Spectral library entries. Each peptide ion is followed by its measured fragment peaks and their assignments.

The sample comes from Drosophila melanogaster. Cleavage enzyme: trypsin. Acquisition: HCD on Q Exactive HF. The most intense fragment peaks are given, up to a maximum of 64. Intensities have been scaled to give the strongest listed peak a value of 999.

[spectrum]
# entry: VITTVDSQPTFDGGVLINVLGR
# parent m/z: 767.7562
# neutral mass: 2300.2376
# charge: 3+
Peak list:
[171.113]=45 LG internal;
[175.119]=80 y1;
[181.098]=50 PT-H2O internal;
[185.092]=49;
[185.165]=351 a2;
[199.108]=45 PT internal;
[199.182]=93 LI-CO internal;
[213.160]=204 b2;
[227.176]=50 LI internal;
[230.079]=52 DGG internal;
[232.141]=182 y2;
[284.162]=65;
[296.198]=39 b3-H2O;
[303.465]=123;
[303.507]=49;
[314.210]=73 b3;
[327.203]=60 INV internal;
[331.127]=35 DSQ internal;
[341.220]=36 LIN internal;
[345.225]=159 y3;
[346.220]=37;
[379.237]=43;
[397.244]=168 b4-H2O;
[417.199]=58 TTVD internal;
[440.287]=42 VLIN internal;
[444.295]=93 y4;
[461.204]=174 PTFD internal;
[496.318]=85 b5-H2O;
[514.327]=66 b5;
[520.319]=49;
[541.305]=37 y5-NH3;
[558.336]=534 y5;
[575.246]=62 PTFDGG internal;
[614.274]=40;
[629.352]=87 b6;
[632.290]=76;
[646.318]=49;
[671.422]=765 y6;
[674.318]=71;
[716.396]=47;
[729.409]=74 y14(2+);
[769.390]=51;
[784.506]=999 y7;
[784.671]=47;
[785.360]=45;
[787.398]=63;
[808.421]=56;
[826.428]=122 b8-H2O;
[844.444]=148 b8;
[883.587]=143;
[913.506]=53;
[914.502]=60;
[940.598]=175 y9;
[941.614]=57;
[977.503]=107;
[995.506]=50;
[997.617]=428 y10;
[1112.643]=447 y11;
[1259.708]=262 y12;
[1360.750]=65 y13;
[1400.695]=48;
[1418.672]=59 b14;
[1439.807]=88 y14-H2O;
[1457.817]=275 y14
ID confidence: confident

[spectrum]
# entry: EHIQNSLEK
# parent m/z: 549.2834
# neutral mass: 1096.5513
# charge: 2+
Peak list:
[77.099]=65;
[84.045]=77 imm E-H2O;
[84.082]=138 imm K-NH3;
[86.097]=232 imm L/I;
[96.309]=88;
[102.056]=74 a1;
[110.072]=183 imm H;
[113.327]=66;
[117.012]=58;
[129.103]=217 y1-H2O;
[130.087]=184 y1-NH3;
[136.076]=192;
[142.006]=79;
[147.113]=248 y1;
[149.055]=58;
[164.690]=78;
[175.120]=112;
[176.084]=66;
[180.618]=67;
[218.573]=71;
[218.596]=176;
[221.105]=278;
[230.031]=62;
[249.099]=889 b2-H2O;
[251.104]=999;
[251.148]=69;
[258.145]=190 y2-H2O;
[267.110]=652 b2;
[276.158]=138 y2;
[279.098]=352;
[303.478]=247;
[351.655]=64;
[362.182]=150 b3-H2O;
[380.196]=282 b3;
[394.123]=345;
[404.227]=65;
[476.273]=91 y4;
[484.766]=173 y8(2+);
[490.243]=109 b4-H2O;
[500.260]=144;
[509.466]=58;
[531.268]=71;
[532.287]=547;
[537.462]=58;
[540.280]=169 parent-H2O(2+);
[572.267]=86;
[590.315]=239 y5;
[633.334]=561;
[691.328]=88 b6-H2O;
[700.365]=89 y6-H2O;
[701.353]=186 y6-NH3;
[704.370]=461;
[705.383]=83;
[709.332]=84 b6;
[718.373]=479 y6;
[801.396]=119;
[819.399]=691;
[828.128]=64;
[831.460]=634 y7;
[995.312]=75
ID confidence: confident

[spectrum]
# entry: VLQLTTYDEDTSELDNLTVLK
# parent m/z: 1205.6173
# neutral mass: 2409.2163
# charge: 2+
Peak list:
[185.165]=202 a2;
[197.130]=54;
[213.160]=213 b2;
[214.157]=94 LQ-CO internal;
[242.150]=352 LQ internal;
[260.197]=171 y2;
[296.197]=109;
[303.487]=168;
[325.188]=167 QLT-H2O internal;
[326.174]=47;
[341.219]=999 b3;
[343.200]=93 QLT internal;
[355.236]=68 LQL internal;
[359.265]=140 y3;
[383.230]=48;
[397.246]=69;
[409.211]=63;
[424.259]=103;
[426.308]=55 a4;
[438.276]=87;
[442.270]=68;
[454.304]=205 b4;
[460.315]=252 y4;
[521.313]=45;
[537.334]=107;
[555.351]=153 b5;
[573.401]=84 y5;
[620.379]=130;
[621.373]=48;
[638.389]=173 b6-H2O;
[656.400]=44 b6;
[687.441]=355 y6;
[783.451]=51;
[801.453]=101 b7-H2O;
[802.470]=301 y7;
[888.387]=46;
[905.346]=47;
[915.554]=228 y8;
[1044.599]=121 y9;
[1045.587]=45;
[1090.538]=53 y19-H2O(2+);
[1131.629]=309 y10;
[1141.667]=45;
[1232.684]=330 y11;
[1295.558]=53;
[1347.708]=351 y12;
[1378.561]=55;
[1396.578]=56;
[1458.725]=107 y13-H2O;
[1476.749]=374 y13;
[1497.631]=64;
[1573.765]=86 y14-H2O;
[1591.775]=754 y14;
[1736.819]=79 y15-H2O;
[1754.849]=689 y15;
[1756.792]=108;
[1837.861]=82 b16;
[1855.890]=686 y16;
[1920.921]=66;
[1921.898]=52;
[1938.912]=95 y17-H2O;
[1956.942]=627 y17;
[2070.027]=236 y18;
[2071.999]=68
ID confidence: confident